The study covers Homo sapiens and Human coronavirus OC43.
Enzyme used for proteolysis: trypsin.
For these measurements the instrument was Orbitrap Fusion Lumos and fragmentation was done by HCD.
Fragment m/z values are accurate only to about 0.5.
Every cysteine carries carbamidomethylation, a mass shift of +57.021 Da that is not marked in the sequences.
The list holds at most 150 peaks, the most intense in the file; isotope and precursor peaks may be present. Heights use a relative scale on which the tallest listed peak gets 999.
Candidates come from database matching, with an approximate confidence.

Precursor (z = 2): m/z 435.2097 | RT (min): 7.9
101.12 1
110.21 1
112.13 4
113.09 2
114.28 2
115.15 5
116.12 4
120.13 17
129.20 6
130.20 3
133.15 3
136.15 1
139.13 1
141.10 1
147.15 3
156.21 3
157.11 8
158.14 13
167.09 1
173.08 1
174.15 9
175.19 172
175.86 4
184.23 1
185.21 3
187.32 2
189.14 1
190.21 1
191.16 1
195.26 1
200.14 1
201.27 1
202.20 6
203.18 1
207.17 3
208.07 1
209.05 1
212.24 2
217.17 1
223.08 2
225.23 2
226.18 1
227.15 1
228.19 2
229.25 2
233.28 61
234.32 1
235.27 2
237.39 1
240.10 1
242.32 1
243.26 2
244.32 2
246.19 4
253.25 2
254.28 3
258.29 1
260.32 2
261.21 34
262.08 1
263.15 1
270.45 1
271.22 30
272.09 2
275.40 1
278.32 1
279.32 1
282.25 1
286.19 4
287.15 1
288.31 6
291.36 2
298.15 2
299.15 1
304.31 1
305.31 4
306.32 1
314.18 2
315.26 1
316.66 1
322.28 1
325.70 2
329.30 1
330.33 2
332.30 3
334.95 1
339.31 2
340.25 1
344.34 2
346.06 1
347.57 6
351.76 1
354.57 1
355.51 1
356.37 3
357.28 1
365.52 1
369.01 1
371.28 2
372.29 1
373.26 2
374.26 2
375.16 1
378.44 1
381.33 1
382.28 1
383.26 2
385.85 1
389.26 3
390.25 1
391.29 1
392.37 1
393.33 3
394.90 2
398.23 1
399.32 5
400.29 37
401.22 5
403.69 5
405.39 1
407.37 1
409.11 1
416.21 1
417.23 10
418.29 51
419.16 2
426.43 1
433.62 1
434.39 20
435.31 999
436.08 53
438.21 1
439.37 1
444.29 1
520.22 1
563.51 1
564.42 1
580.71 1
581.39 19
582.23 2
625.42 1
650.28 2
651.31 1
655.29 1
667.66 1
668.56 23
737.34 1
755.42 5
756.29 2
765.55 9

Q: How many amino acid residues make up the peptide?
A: It contains 8 residues.

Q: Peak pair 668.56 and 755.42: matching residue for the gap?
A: Delta = 86.86; match: serine (S) (residue mass 87.03).

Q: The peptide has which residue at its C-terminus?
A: It is arginine (R).

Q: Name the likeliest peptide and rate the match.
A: NSSFSTAR, probability 99%

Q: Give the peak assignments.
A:
y1 175.19
b4-H2O 418.29
a3 261.21
b3-H2O 271.22
y6 668.56
y5 581.39
Imm-F 120.13
y1-NH3 158.14
y4-NH3 417.23
a2 174.15
y1-H2O 157.11
b2 202.20
y7 755.42
y2 246.19
y5 M+1 582.23
y7 M+1 756.29
b4-H2O M+1 419.16